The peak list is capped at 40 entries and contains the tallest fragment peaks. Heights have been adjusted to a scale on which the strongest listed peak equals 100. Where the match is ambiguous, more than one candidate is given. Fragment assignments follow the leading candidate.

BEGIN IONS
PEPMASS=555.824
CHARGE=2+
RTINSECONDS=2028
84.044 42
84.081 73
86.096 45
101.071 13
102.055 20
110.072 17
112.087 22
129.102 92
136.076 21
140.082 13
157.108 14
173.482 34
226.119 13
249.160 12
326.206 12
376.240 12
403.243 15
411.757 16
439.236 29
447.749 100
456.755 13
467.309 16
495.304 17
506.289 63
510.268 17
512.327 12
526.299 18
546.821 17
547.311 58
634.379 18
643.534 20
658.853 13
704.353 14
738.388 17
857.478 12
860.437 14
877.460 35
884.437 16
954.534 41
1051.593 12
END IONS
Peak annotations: 857.478: y7; 954.534: y8; 495.304: b4; 326.206: b5++; 447.749: b7++; 634.379: b5-NH3; 877.460: b7-NH3; 439.236: b7-NH3++; 467.309: a4; 546.821: precursor-H2O++; 547.311: precursor-NH3++; 738.388: internal PQLRQD; 84.044: imm. Q-NH3; 86.096: imm. L/I; 101.071: imm. Q; 112.087: imm. R-NH3
Likeliest peptide: RPQLRQDVV
Confidence in the match: almost certain, 99%
PTMs: none | Formula: C47H83N17O14 | Calculated monoisotopic mass: 1109.6305 Da | Share of listed intensity explained: 47% | Bonds covered: 5 of 8 | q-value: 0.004

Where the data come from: Sample origin: Homo sapiens. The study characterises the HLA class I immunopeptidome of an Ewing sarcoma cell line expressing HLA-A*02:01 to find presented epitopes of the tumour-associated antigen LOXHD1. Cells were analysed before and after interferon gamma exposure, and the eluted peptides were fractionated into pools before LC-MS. The analysis was done without digesting the sample with a protease. Setup: Orbitrap Fusion, HCD.